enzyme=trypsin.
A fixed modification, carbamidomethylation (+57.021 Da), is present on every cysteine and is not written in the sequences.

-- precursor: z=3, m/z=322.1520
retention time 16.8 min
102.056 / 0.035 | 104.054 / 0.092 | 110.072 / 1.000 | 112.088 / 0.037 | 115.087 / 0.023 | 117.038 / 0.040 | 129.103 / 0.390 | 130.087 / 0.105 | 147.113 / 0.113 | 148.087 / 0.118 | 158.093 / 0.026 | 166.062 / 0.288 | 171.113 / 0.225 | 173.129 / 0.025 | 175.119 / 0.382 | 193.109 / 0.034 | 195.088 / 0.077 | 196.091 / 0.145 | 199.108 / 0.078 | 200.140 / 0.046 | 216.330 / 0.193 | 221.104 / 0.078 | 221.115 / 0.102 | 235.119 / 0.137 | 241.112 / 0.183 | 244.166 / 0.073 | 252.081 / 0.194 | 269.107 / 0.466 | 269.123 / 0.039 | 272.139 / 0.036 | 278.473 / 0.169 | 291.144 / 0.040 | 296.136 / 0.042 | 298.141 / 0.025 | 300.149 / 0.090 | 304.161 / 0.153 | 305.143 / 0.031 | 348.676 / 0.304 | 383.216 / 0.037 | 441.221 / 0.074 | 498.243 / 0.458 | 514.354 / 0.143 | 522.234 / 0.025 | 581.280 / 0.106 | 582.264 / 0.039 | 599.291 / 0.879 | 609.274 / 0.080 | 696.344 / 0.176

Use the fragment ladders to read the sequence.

Taking the precursor at m/z 322.1520 with its charge of 3+, we get a neutral mass of 963.434 Da.

y fragments, read from the C-terminus, starting with one water and one proton (19.018):
y1 175.119: +156.101 = R
y2 304.161: +129.042 = E
y3 441.221: +137.060 = H
y4 498.243: +57.022 = G
y5 599.291: +101.048 = T
y6 696.344: +97.053 = P
End of the y ladder to MH+: 268.10 = a gap that fits H + M (order open)

From these steps alone: <268.10>PTGHER.

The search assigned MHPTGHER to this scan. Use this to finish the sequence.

The gap of 268.10 is MH, calculated 268.099.
Peptide mass: 963.434 Da (calculated).

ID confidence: 99%
Interpreted peaks: 175.119 (y1), 304.161 (y2), 441.221 (y3), 221.115 (y3²⁺), 498.243 (y4), 599.291 (y5), 300.149 (y5²⁺), 696.344 (y6), 348.676 (y6²⁺), 278.473 (y7³⁺), 269.107 (b2), 158.093 (y1-NH3), 581.280 (y5-H2O), 582.264 (y5-NH3), 291.144 (y5-H2O²⁺), 241.112 (a2), 171.113 (internal PT-CO), 195.088 (internal GH), 199.108 (internal PT), 235.119 (internal HP), 296.136 (internal TGH), 522.234 (internal PTGHE), 102.056 (imm. E), 104.054 (imm. M), 110.072 (imm. H), 112.088 (imm. R-NH3)